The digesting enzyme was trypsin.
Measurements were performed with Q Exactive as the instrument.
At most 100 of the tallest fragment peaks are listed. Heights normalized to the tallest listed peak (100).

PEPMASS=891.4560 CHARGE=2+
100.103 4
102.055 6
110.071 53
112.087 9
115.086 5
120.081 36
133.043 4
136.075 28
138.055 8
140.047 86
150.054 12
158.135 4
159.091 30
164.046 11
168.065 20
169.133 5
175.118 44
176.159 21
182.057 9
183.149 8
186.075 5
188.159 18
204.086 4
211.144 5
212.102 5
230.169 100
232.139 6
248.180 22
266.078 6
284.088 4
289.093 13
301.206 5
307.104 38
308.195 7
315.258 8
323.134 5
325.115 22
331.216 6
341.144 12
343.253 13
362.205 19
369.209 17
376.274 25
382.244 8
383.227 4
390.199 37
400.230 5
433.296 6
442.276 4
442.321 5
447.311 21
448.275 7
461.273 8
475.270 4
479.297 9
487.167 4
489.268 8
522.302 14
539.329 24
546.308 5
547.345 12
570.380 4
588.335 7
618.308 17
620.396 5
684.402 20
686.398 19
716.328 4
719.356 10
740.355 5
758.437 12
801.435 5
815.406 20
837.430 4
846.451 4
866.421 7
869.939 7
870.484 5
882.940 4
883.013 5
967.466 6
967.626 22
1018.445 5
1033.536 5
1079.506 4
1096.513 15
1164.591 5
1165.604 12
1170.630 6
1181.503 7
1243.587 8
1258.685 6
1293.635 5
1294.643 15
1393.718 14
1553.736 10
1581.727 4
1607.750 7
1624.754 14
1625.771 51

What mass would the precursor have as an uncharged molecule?
In daltons, 1780.897, from (m/z − 1.00728) × 2.

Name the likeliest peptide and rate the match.
(tmt)-C(cam)VETFTEFPPLGR (confident, 99%)

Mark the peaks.
102.055 (imm E); 112.087 (imm R-NH3); 120.081 (imm F); 133.043 (imm C(cam)); 175.118 (y1); 230.169 (tag ion); 232.139 (y2); 308.195 (internal PPL); 362.205 (a1); 390.199 (b1); 442.276 (y4); 461.273 (a2); 489.268 (b2); 522.302 (y5-NH3); 539.329 (y5); 618.308 (b3); 686.398 (y6); 719.356 (b4); 866.421 (b5); 882.940 (parent-NH3++); 967.466 (b6); 1096.513 (b7); 1164.591 (y10); 1243.587 (b8); 1293.635 (y11)